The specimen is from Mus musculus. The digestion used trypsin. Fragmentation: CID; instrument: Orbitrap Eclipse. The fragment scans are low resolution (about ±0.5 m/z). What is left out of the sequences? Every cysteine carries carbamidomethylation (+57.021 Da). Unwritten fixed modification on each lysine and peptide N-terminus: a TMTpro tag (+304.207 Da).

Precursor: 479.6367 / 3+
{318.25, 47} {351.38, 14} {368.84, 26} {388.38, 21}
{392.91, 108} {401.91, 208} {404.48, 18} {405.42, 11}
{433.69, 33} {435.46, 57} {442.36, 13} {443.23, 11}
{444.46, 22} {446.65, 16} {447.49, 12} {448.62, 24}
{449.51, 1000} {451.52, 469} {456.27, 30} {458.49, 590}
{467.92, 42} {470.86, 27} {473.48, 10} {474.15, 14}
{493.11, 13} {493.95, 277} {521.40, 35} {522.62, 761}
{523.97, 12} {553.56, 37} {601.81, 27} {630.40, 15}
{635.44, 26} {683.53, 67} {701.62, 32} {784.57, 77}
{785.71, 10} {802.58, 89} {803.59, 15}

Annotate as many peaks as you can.
y4²⁺ = 368.84 | b5-H2O²⁺ = 392.91 | b5²⁺ = 401.91 | b6-H2O²⁺ = 449.51 | y1 = 451.52 | b6²⁺ = 458.49 | b7²⁺ = 493.95 | y2 = 522.62 | y3 = 635.44 | b4-H2O = 683.53 | b4 = 701.62 | b5 = 802.58 | b5 13C = 803.59

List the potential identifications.
VPEATLAK, 99%

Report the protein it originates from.
Soluble lamin-associated protein of 75 kDa (Fam169a, Q5XG69), residues 478 to 485.

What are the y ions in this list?
y1, y2, y3 and y4.

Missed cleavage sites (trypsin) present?
None were missed.

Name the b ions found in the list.
b4, b5, b6 and b7.